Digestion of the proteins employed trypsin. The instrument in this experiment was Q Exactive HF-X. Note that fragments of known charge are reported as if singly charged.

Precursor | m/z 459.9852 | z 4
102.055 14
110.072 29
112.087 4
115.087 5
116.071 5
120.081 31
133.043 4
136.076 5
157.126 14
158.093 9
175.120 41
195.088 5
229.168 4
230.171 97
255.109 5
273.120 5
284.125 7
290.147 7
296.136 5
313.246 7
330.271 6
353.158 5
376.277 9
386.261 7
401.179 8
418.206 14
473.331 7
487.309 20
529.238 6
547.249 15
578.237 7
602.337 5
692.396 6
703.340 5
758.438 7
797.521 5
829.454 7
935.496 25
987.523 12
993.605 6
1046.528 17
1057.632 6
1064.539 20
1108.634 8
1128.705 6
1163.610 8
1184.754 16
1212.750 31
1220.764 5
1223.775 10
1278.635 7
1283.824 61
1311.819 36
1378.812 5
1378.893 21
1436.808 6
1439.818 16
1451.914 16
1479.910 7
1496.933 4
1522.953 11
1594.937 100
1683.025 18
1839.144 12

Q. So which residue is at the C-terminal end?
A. Arginine, i.e. R.

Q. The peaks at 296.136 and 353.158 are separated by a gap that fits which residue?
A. gap=57.022; residue=glycine (G); residue mass=57.021

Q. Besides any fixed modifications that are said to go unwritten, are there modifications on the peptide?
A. Yes. To report: a TMT 6/10/11-plex tag on K8.

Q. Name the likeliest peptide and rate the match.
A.
1. ASHGYGGK(tmt)FGVEQDR	confident

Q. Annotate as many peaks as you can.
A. 102.055 (imm E); 110.072 (imm H); 112.087 (imm R-NH3); 120.081 (imm F); 136.076 (imm Y); 158.093 (y_1-NH3); 175.120 (y_1); 230.171 (cleaved tag); 273.120 (y_2-NH3); 290.147 (y_2); 296.136 (b_3); 353.158 (b_4); 401.179 (y_3-NH3); 418.206 (y_3); 529.238 (y_4-H2O); 547.249 (y_4); 703.340 (y_6); 987.523 (b_8)